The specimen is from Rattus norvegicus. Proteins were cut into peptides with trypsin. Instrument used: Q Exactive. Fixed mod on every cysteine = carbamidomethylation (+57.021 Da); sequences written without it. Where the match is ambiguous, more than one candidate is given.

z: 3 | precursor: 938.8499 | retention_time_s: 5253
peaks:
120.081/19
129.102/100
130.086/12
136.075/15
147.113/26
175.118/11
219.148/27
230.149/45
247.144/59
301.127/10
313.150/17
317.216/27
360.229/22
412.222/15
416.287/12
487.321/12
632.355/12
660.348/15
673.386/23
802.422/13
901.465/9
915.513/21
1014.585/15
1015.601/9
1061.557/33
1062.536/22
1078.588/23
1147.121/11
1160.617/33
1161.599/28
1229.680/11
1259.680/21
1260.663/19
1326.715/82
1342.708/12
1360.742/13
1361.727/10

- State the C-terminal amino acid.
  K = lysine.

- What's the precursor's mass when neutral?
  In daltons, 2813.528, from (m/z − 1.00728) × 3.

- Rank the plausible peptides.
  VFIYHGSSLGVVTKPSQVLEGEAVGIK (0.99)

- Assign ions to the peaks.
  120.081 (imm. F); 129.102 (y1-H2O); 130.086 (y1-NH3); 136.075 (imm. Y); 147.113 (y1); 219.148 (a2); 230.149 (int(TK)); 247.144 (b2); 301.127 (int(YH)); 313.150 (int(PSQ)); 317.216 (y3); 360.229 (b3); 412.222 (int(PSQV)); 416.287 (y4); 487.321 (y5); 632.355 (a5); 660.348 (b5); 673.386 (y7); 802.422 (y8); 915.513 (y9); 1014.585 (y10); 1061.557 (b10); 1160.617 (b11); 1229.680 (y12); 1259.680 (b12); 1326.715 (y13); 1342.708 (b13-H2O); 1360.742 (b13)

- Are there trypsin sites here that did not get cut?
  No missed sites.